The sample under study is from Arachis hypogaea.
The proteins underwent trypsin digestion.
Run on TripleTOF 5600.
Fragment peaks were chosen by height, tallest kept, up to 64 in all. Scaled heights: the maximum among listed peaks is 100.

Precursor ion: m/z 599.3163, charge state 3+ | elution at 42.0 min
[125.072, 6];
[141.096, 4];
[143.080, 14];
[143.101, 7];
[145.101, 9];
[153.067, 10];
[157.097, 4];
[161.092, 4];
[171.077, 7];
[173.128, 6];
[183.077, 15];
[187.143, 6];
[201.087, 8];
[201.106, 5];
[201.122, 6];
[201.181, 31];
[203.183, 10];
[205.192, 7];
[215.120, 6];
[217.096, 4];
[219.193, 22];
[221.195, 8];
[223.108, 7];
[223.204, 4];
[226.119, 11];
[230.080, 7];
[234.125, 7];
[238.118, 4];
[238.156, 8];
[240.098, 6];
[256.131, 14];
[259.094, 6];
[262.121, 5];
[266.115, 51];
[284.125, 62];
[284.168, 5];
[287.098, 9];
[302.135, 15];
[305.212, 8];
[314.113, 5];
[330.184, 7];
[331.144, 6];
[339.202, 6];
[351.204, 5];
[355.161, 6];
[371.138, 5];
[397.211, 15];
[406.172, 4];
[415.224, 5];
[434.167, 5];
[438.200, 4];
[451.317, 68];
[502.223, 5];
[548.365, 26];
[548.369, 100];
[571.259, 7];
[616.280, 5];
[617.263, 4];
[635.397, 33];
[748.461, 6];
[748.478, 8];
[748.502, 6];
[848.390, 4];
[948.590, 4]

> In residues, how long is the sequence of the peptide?
The peptide is 14 residues long.

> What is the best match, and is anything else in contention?
(+42.01)-ASTLGDNFSLLSPK(+304.21) (99%)

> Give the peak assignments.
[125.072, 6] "?";
[141.096, 4] "?";
[143.080, 14] "?";
[143.101, 7] "?";
[145.101, 9] "?";
[153.067, 10] "?";
[157.097, 4] "?";
[161.092, 4] "?";
[171.077, 7] "?";
[173.128, 6] "int. SL-CO";
[183.077, 15] "b2-H2O";
[187.143, 6] "?";
[201.087, 8] "b2";
[201.106, 5] "?";
[201.122, 6] "int. SL";
[201.181, 31] "?";
[203.183, 10] "?";
[205.192, 7] "?";
[215.120, 6] "?";
[217.096, 4] "?";
[219.193, 22] "?";
[221.195, 8] "?";
[223.108, 7] "?";
[223.204, 4] "?";
[226.119, 11] "?";
[230.080, 7] "?";
[234.125, 7] "?";
[238.118, 4] "?";
[238.156, 8] "?";
[240.098, 6] "?";
[256.131, 14] "?";
[259.094, 6] "?";
[262.121, 5] "?";
[266.115, 51] "?";
[284.125, 62] "b3-H2O";
[284.168, 5] "?";
[287.098, 9] "int. GDN";
[302.135, 15] "b3";
[305.212, 8] "whole tag";
[314.113, 5] "?";
[330.184, 7] "?";
[331.144, 6] "?";
[339.202, 6] "?";
[351.204, 5] "?";
[355.161, 6] "?";
[371.138, 5] "?";
[397.211, 15] "b4-H2O";
[406.172, 4] "?";
[415.224, 5] "b4";
[434.167, 5] "int. GDNF";
[438.200, 4] "?";
[451.317, 68] "y1";
[502.223, 5] "?";
[548.365, 26] "?";
[548.369, 100] "y2";
[571.259, 7] "?";
[616.280, 5] "?";
[617.263, 4] "?";
[635.397, 33] "y3";
[748.461, 6] "?";
[748.478, 8] "y4";
[748.502, 6] "?";
[848.390, 4] "b8";
[948.590, 4] "y6"

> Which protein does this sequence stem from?
UTP-monosaccharide-1-phosphate uridylyltransferase (Ahy_A08g038181, A0A445BST8), residues 2 to 15; it is shared, with other genes numbering 1.

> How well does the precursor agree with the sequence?
The expected m/z is 599.3296, making the error -22.2 ppm.